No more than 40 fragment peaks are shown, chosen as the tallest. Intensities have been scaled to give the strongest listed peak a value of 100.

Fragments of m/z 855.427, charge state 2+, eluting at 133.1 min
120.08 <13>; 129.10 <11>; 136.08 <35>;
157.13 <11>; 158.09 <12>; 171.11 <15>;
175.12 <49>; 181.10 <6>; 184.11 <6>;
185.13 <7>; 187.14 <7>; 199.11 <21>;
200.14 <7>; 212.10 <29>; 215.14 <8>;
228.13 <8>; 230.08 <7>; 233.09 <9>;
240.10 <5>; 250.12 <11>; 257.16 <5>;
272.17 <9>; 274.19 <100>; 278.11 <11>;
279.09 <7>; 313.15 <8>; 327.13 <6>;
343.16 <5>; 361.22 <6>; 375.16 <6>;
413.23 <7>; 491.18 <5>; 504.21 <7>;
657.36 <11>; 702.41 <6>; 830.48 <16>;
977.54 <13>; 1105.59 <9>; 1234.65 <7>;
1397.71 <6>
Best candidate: TPNYEQFGALTVDVR
Chance of being right: 99%
PTMs: none; Chemical formula: C76H116N20O25; Cleavages seen: 9 of 14; Observed mass: 1708.839 Da; Peptide ends: one end was not made by the enzyme; Order not shown by the fragments: T1-P2, G8-A9, L10-D13
Annotated peaks:
175.12	y1
274.19	y2
702.41	y6
830.48	y8
977.54	y9
1105.59	y10
1234.65	y11
1397.71	y12
199.11	b2
313.15	b3
158.09	y1-NH3
257.16	y2-NH3
181.10	b2-H2O
171.11	a2
157.13	internal-AL-CO
184.11	internal-PN-CO
185.13	internal-AL
187.14	internal-LT-CO
212.10	internal-PN
215.14	internal-LT
250.12	internal-NY-CO
278.11	internal-NY
375.16	internal-PNY
504.21	internal-PNYE
120.08	immonium F
136.08	immonium Y

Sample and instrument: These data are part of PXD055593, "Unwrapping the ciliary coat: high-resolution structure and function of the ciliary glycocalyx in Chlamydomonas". Organism(s): Chlamydomonas reinhardtii. The sample: strain: M32; genotype: wild type; material: isolated cilia. Proteolysis: trypsin. Which instrument and fragmentation? Q Exactive HF and HCD.